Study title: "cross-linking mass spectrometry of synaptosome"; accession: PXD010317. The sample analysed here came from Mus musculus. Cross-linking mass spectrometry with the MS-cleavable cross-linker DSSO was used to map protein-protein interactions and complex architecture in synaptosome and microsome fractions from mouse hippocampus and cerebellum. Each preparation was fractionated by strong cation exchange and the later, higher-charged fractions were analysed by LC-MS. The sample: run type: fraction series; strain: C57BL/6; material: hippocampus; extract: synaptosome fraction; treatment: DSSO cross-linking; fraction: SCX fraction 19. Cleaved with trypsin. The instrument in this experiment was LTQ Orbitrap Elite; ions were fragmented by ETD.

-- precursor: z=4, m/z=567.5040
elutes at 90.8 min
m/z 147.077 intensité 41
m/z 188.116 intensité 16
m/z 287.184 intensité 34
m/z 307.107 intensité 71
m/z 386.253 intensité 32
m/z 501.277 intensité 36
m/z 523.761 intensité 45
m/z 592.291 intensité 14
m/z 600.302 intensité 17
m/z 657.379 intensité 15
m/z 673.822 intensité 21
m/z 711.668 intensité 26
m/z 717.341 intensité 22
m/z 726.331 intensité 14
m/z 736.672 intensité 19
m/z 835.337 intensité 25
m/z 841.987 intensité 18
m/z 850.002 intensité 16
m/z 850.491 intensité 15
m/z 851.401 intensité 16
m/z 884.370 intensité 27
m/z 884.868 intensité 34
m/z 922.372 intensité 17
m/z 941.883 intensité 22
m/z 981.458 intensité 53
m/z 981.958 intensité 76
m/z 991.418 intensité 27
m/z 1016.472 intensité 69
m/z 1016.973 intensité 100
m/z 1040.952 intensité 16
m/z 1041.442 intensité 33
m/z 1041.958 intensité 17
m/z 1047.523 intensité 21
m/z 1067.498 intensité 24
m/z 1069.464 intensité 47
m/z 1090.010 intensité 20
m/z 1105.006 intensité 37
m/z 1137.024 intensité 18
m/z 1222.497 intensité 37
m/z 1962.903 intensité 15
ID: EC[+57.0215]DWLNSYHQTC[+57.0215]RDVVGK (0.99)
PTMs: carbamidomethylation on C2 and carbamidomethylation on C12; Chemical formula: C95H143N29O32S2; Error: -1.2 ppm; Share of listed intensity explained: 63%; Cleavages seen: 12 of 17; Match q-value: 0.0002; Taxon: Mus musculus; Order not shown by the fragments: D3-N6, Q10-C12
What each peak is:
c1 147.077
z2 188.116
z3 287.184
c2 307.107
z4 386.253
z5 501.277
z9++ 523.761
z10++ 592.291
z6 657.379
z11++ 673.822
z12++ 717.341
c6 835.337
c13++ 884.370
c13++ isotope 884.868
c7 922.372
c14++ 941.883
z16++ 981.458
z16++ isotope 981.958
c15++ 991.418
c16++ 1040.952
z9+H 1047.523
c17++ 1069.464
c9 1222.497
z16+H 1962.903